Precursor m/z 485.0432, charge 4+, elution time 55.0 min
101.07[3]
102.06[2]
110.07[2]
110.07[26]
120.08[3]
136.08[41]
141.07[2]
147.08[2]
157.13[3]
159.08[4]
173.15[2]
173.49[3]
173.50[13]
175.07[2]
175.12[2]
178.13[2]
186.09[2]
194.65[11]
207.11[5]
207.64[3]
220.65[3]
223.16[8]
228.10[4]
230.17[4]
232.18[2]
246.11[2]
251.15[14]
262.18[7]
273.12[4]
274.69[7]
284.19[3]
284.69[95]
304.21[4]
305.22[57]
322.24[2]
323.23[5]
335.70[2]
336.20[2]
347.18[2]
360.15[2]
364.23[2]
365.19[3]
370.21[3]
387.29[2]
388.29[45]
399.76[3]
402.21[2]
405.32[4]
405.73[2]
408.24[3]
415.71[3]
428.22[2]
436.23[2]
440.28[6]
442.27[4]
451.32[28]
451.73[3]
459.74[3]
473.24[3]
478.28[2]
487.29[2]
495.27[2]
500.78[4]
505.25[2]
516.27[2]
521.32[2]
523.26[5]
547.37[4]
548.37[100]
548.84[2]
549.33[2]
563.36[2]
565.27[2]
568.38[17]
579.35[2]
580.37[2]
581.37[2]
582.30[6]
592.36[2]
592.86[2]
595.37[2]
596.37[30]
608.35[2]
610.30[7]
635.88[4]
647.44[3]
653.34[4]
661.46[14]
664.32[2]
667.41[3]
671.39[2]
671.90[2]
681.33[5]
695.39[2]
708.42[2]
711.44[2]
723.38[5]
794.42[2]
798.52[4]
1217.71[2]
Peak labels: y1 (451.32) | y2 (548.37) | y2(2+) (274.69) | y3 (661.46) | y4 (798.52) | y4(2+) (399.76) | y7(2+) (548.84) | y8(2+) (592.36) | y9(2+) (635.88) | y10(2+) (671.39) | b2 (596.37) | b3 (667.41) | b2-17 (579.35) | a1 (405.32) | a2 (568.38) | int(ASS-18) (228.10) | int(ASS) (246.11) | int(SAN) (273.12) | int(SSAN) (360.15) | int(LHL) (364.23) | int(NLH) (365.19) | int(ANLH) (436.23) | int(NLHL) (478.28) | H immonium (110.07) | Y immonium (136.08) | intact tag (305.22) | y8(2+) isotope (592.86)
Putative peptide: K[TMTpro]YASSANLHLPK[TMTpro]
Estimated probability: 90%
Formula: C76[13C]14H147N19[15N]4O23 | Monoisotopic mass: 1936.1391 Da | Bonds covered: 8 of 11 | Organism: Bos taurus | Neutral mass: 1936.144 Da | Residues whose order the peaks leave open: K1-Y2, A6-L8

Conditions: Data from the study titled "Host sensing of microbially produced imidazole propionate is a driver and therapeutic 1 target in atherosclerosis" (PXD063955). Species sampled: Mus musculus. The enzyme used for digestion was trypsin. Spectra were acquired by HCD fragmentation; the instrument was Orbitrap Fusion.